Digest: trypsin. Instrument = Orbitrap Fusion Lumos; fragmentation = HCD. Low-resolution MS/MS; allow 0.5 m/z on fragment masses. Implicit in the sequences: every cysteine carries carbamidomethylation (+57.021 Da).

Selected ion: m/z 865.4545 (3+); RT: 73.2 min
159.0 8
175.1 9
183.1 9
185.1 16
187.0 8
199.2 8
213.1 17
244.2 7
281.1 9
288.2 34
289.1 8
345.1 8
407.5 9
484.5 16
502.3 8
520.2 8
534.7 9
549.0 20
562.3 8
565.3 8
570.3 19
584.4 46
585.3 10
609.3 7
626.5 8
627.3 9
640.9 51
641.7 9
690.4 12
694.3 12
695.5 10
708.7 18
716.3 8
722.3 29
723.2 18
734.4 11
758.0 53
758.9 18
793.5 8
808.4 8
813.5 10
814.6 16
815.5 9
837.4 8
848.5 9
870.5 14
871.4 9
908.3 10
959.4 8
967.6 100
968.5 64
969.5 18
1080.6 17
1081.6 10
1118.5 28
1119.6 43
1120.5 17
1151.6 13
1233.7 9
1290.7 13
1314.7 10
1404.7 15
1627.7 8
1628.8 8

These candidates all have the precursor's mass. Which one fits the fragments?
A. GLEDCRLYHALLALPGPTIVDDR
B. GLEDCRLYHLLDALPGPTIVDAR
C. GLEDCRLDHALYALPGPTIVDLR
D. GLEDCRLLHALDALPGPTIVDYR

C, peptide GLEDCRLDHALYALPGPTIVDLR.

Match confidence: 99%
Peak assignments: 175.1 y1, 288.2 y2, 407.5 y7(2+), 484.5 y9(2+), 502.3 y4, 549.0 b9(2+), 584.4 b10(2+) or y16(3+), 627.3 b17(3+), 640.9 b11(2+), 716.3 y6, 722.3 b12(2+), 758.0 b13(2+), 813.5 y7, 814.6 b14(2+), 870.5 y8, 871.4 y8 iso1, 959.4 b8, 967.6 y9, 968.5 y9 iso1, 1080.6 y10, 1081.6 y10 iso1, 1151.6 y11, 1314.7 y12, 1627.7 b14, 1628.8 b14 iso1